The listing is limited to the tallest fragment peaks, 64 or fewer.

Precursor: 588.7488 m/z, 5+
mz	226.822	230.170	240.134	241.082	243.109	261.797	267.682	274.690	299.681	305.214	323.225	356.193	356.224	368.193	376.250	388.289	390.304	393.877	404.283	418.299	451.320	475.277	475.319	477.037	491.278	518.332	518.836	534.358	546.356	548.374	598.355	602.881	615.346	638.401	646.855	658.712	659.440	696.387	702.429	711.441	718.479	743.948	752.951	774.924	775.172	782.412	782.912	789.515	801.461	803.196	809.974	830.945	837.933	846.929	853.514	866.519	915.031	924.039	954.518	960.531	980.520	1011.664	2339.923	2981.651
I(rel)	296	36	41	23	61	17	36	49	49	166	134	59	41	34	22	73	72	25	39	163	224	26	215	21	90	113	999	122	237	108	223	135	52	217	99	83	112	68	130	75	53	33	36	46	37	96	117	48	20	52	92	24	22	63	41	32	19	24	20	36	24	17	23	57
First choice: (+304.21)-ADLK(+304.21)PAAQTNINQLAAIM(+15.99)K(+304.21) (confidence 99%)
Elemental formula: C111[13C]21H226N28[15N]6O37S; Explained intensity: 53%; Bonds covered: 13 of 18; Protein match: Putative outer membrane protein (yiaD, Q6MJK7); Order not shown by the fragments: L3-K4, P5-A6, N12-L14
Peak annotations: 240.13: internal PAA, 243.11: internal NQ, 267.68: y(2)-CH4SO²⁺, 299.68: y(2)²⁺, 305.21: cleaved tag, 356.19: internal INQ, 356.22: y(3)²⁺, 368.19: internal PAAQ, 376.25: b(1), 451.32: y(1), 491.28: b(2), 518.84: b(4)²⁺, 534.36: y(2)-CH4SO, 598.36: y(2), 602.88: b(6)²⁺, 638.40: b(7)²⁺, 702.43: b(8)²⁺, 711.44: y(3), 718.48: y(4)-CH4SO, 743.95: b(9)-H2O²⁺, 752.95: b(9)²⁺, 789.52: y(5)-CH4SO, 801.46: b(10)-NH3²⁺, 809.97: b(10)²⁺, 853.51: y(5), 866.52: b(11)²⁺, 915.03: b(12)-NH3²⁺

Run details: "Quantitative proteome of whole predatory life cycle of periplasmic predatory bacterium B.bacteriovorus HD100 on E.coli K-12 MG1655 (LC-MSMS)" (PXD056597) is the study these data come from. Organism of origin: Bdellovibrio bacteriovorus HD100. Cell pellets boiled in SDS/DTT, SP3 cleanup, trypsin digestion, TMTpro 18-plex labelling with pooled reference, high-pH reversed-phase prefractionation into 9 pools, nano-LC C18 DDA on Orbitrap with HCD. Experimental condition: strain: HD100 and K-12 MG1655; material: cell pellet; genotype: wild type; medium: Ca/HEPES buffer. Proteolysis was carried out with trypsin. Tandem mass spectra were obtained on Orbitrap Fusion Lumos.